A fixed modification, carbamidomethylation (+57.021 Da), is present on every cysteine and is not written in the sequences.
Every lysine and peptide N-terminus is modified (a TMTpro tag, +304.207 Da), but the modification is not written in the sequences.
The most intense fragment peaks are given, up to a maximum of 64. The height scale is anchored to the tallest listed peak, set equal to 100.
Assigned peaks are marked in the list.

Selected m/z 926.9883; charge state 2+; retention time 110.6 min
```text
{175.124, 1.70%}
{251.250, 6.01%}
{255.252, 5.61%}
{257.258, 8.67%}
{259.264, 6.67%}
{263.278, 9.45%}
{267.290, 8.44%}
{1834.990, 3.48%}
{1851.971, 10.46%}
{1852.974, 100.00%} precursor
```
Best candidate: NDITGSLSNPEVFR (60%)

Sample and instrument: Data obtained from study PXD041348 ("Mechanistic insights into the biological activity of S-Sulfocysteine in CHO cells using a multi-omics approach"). Sample species: Cricetulus griseus. Conditions of this sample: run type: fraction series; strain: CHO-K1 GS; material: cells; extract: tryptic peptides, high pH reversed-phase fraction; fraction: fraction 2. The protease used was trypsin. Spectra from timsTOF Pro.